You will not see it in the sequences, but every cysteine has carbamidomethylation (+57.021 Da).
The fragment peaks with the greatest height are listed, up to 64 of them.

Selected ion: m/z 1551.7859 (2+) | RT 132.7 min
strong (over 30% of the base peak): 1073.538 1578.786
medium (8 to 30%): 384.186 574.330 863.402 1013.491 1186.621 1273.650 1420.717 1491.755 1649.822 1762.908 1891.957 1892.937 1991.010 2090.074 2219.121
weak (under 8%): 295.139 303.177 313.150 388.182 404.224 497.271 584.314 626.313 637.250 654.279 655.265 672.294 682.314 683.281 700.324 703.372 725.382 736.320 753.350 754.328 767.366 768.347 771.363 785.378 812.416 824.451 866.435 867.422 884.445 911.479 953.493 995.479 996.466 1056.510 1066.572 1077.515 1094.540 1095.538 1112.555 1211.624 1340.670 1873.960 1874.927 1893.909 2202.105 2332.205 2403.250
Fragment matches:
* 295.139 = int PSQ-H2O
* 303.177 = y2
* 313.150 = int PSQ
* 384.186 = int PSQA
* 388.182 = b4
* 404.224 = y3
* 497.271 = int PSQAI
* 574.330 = y5
* 626.313 = int PSQAIE
* 682.314 = b7-H2O
* 700.324 = b7
* 703.372 = y6
* 753.350 = b8-H2O
* 754.328 = b8-NH3
* 771.363 = b8
* 863.402 = y7
* 866.435 = b9-H2O
* 867.422 = b9-NH3
* 884.445 = b9
* 995.479 = b10-H2O
* 996.466 = b10-NH3
* 1013.491 = b10
* 1056.510 = y9-NH3
* 1073.538 = y9
* 1094.540 = b11-H2O
* 1095.538 = b11-NH3
* 1112.555 = b11
* 1186.621 = y10
* 1211.624 = b12
* 1273.650 = y11
* 1340.670 = b13
* 1420.717 = y12
* 1491.755 = y13
* 1578.786 = y14
* 1649.822 = y15
* 1762.908 = y16
* 1873.960 = y17-H2O
* 1874.927 = y17-NH3
* 1891.957 = y17
* 1991.010 = y18
* 2090.074 = y19
* 2202.105 = y20-NH3
* 2219.121 = y20
* 2332.205 = y21
* 2403.250 = y22
Possible identities:
* VSNSPSQAIEVVELASAFSLPICEGLTQR (99%)
PTMs: only the fixed ones | Monoisotopic mass: 3101.5703 Da | Mass error: -4.2 ppm | Matched intensity: 87% | Backbone bonds with an ion: 20 of 28 | From protein: Small ribosomal subunit protein mS39 (PTCD3, Q96EY7) | Precursor neutral mass: 3101.557 Da

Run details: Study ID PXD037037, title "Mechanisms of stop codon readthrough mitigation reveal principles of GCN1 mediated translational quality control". The study's record names Caenorhabditis elegans and Homo sapiens. Proteins were cut into peptides with trypsin. The instrument was Q Exactive HF, and the fragmentation method was HCD.